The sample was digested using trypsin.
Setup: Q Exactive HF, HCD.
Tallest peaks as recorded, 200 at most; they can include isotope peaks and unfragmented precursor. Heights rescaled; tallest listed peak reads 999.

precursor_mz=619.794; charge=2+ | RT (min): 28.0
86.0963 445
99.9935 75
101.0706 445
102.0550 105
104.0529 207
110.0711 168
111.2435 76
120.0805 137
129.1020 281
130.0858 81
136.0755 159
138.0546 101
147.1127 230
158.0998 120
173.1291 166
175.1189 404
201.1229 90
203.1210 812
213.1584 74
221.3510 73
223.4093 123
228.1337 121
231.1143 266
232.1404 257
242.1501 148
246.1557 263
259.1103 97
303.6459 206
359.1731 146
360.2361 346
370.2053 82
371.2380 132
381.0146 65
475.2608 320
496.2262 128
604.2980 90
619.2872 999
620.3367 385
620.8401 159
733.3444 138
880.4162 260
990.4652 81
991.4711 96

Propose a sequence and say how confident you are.
MVQFEEN[+0.9840]GRK
P(correct): 0.95

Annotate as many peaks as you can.
y1: 147.1127
y3: 360.2361
y4: 475.2608
y5: 604.2980
y6: 733.3444
y7: 880.4162
b2: 231.1143
b3: 359.1731
y1-H2O: 129.1020
y1-NH3: 130.0858
y8-H2O: 990.4652
y8-NH3²⁺: 496.2262
a2: 203.1210
internal VQ: 228.1337
immonium Q: 101.0706
immonium E: 102.0550
immonium M: 104.0529
immonium F: 120.0805
y8-H2O 13C: 991.4711

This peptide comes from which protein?
T-complex protein 1 subunit gamma (CCT3, P49368, Homo sapiens), residues 182 to 191.

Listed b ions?
b2 and b3.

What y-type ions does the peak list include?
y1, y3, y4, y5, y6 and y7.